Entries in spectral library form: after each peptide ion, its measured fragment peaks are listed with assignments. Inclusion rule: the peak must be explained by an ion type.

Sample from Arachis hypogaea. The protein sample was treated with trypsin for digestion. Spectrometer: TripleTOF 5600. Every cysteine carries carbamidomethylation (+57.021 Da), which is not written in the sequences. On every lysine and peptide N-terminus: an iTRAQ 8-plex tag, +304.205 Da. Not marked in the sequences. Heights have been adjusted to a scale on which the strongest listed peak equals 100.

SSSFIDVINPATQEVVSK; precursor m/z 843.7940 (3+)
(252.133, 26) [int PAT-H2O]
(270.145, 21) [int PAT]
(283.141, 15) [int NPA]
(392.240, 44) [b1]
(451.318, 80) [y1]
(538.350, 98) [y2]
(548.308, 18) [b3-H2O]
(566.304, 40) [b3]
(637.421, 76) [y3]
(685.384, 18) [a4]
(695.370, 17) [b4-H2O]
(713.377, 64) [b4]
(713.398, 21) [y17+++]
(865.539, 18) [y5]
(941.506, 100) [b6]
(993.599, 17) [y6]
(1040.546, 76) [b7]
(1094.656, 23) [y7]
(1153.626, 35) [b8]
(1267.671, 69) [b9]
ID confidence: very high